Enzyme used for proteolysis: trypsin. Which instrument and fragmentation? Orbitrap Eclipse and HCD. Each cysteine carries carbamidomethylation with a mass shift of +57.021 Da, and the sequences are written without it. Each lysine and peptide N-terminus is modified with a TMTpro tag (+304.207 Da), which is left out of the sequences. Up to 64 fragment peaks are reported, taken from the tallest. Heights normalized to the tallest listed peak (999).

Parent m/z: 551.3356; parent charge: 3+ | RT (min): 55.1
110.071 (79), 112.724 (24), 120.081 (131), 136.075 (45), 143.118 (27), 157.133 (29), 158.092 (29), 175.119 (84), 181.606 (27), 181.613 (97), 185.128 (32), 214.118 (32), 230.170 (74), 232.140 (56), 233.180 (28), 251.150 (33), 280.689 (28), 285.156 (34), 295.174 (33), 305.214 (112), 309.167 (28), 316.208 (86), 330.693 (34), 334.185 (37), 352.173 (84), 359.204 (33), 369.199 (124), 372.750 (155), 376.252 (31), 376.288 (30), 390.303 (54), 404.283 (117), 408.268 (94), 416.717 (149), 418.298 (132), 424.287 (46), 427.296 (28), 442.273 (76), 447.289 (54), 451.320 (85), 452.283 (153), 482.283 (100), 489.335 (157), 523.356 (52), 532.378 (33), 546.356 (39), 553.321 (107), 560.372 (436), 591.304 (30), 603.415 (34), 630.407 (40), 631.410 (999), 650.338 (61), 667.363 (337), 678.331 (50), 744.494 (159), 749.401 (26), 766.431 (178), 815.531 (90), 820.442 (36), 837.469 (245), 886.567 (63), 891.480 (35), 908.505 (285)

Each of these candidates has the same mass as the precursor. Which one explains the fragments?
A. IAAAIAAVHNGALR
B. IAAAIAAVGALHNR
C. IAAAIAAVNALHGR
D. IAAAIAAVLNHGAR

Answer: C
Matched b and y ions: 13 for A, 13 for B, 17 for C and 13 for D.

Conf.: firm, 99%
What each peak is: Imm-H 110.071 | internal AI-CO 157.133 | y1-NH3 158.092 | y1 175.119 | internal AI 185.128 | internal VN 214.118 | y2 232.140 | internal LH 251.150 | internal AVN 285.156 | intact tag 305.214 | y6 2+ 334.185 | y3-NH3 352.173 | y3 369.199 | a1 390.303 | b1 418.298 | y4 482.283 | b2 489.335 | a3 532.378 | y5 553.321 | b3 560.372 | a4 603.415 | b4 631.410 | y6-NH3 650.338 | y6 667.363 | b5 744.494 | y7-NH3 749.401 | y7 766.431 | b6 815.531 | y8-NH3 820.442 | y8 837.469 | b7 886.567 | y9-NH3 891.480 | y9 908.505